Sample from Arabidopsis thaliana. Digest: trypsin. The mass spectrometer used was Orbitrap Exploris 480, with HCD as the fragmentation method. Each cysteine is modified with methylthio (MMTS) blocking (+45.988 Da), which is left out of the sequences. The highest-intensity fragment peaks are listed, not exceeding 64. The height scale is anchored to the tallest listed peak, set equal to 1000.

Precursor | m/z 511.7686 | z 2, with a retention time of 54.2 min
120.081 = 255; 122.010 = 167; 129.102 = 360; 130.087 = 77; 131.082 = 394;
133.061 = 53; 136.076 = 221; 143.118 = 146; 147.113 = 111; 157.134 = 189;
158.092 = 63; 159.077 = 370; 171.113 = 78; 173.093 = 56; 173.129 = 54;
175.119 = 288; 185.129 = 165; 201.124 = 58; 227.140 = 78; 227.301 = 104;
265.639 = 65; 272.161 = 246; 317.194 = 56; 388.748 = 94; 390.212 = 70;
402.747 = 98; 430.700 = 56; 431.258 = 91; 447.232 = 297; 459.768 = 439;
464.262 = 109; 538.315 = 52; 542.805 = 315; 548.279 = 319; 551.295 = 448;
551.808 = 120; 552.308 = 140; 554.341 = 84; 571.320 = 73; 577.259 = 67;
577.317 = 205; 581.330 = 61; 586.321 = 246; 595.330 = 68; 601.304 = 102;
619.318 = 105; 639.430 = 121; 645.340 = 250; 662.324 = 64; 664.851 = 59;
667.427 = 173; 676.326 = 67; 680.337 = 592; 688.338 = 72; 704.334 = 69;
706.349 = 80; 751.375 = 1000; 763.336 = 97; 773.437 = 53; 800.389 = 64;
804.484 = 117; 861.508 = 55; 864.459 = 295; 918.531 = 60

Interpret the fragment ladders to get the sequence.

Precursor neutral mass is 1021.523 Da (m/z 511.7686, charge state 2+).

Reading from the C-terminal end, the y series starts at water plus a proton (19.018):
y1 175.119: +156.101 = R
y3 317.194: +142.075 = perhaps A + A
y4 464.262: +147.068 = F
y5 551.295: +87.033 = S
y6 680.337: +129.042 = E
y7 751.375: +71.038 = A
y8 864.459: +113.084 = L/I
Remaining mass between the last y ion and MH+: 158.07 = a gap that fits A + S, or G + T (order open)

The b series is read from the N-terminus and starts from a proton (1.007):
b2 159.077: +158.070 = a gap that fits A + S, or G + T (order open)
b3 272.161: +113.084 = L/I

Combined: {158.070}LAESF{142.075}R. These steps give only the mass of each gap. L = Leu or Ile.

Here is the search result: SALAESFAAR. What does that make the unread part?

SA weighs 158.069, for the gap of 158.070.
AA weighs 142.074, for the gap of 142.075.
Calculated mass 1021.519 Da; observed 1021.523 Da.

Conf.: near certain, 99%
What each peak is: immonium F = 120.08; a(2) = 131.08; int AL-CO = 157.13; y(1)-NH3 = 158.09; b(2) = 159.08; y(1) = 175.12; int AL = 185.13; b(3) = 272.16; y(3) = 317.19; y(4)-NH3 = 447.23; y(4) = 464.26; y(5) = 551.30; y(6)-H2O = 662.32; y(6) = 680.34; b(7)-H2O = 688.34; y(7) = 751.38; y(8) = 864.46